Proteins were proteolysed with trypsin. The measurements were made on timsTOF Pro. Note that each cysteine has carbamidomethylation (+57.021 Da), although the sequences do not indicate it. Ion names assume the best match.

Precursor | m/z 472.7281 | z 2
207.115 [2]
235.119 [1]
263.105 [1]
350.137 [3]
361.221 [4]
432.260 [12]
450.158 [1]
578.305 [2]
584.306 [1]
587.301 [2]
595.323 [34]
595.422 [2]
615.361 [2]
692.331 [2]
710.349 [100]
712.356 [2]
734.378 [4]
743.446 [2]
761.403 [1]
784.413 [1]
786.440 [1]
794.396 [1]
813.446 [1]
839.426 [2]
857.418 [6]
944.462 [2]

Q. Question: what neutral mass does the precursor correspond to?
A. Computed: 943.442 Da. Method: (m/z − 1.00728) × 2.

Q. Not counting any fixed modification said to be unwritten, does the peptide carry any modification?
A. Modifications to report: none.

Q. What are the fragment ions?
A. 207.115 is a2; 263.105 is internal FD; 350.137 is b3; 361.221 is y3; 432.260 is y4; 595.323 is y5; 710.349 is y6; 857.418 is y7

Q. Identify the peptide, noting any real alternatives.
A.
  SFDYASVR [99%]